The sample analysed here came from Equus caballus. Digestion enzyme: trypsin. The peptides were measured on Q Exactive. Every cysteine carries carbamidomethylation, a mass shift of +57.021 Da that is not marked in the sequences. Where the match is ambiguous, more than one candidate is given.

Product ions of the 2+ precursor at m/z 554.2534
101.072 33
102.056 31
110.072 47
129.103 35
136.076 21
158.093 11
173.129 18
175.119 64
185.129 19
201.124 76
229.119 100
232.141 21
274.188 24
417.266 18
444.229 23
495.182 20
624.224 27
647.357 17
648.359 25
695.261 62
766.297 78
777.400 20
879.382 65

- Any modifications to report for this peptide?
  Nope.

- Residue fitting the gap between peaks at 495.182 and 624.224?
  Difference 129.042, in line with glutamate (E) (residue mass 129.043).

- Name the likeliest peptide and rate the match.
  VELAAECCR (prob. 0.99)

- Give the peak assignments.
  immonium E 102.056 | y1-NH3 158.093 | y1 175.119 | LA internal 185.129 | a2 201.124 | b2 229.119 | y3 495.182 | y4 624.224 | y5 695.261 | y6 766.297 | y7 879.382

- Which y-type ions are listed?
  y1, y3, y4, y5, y6 and y7.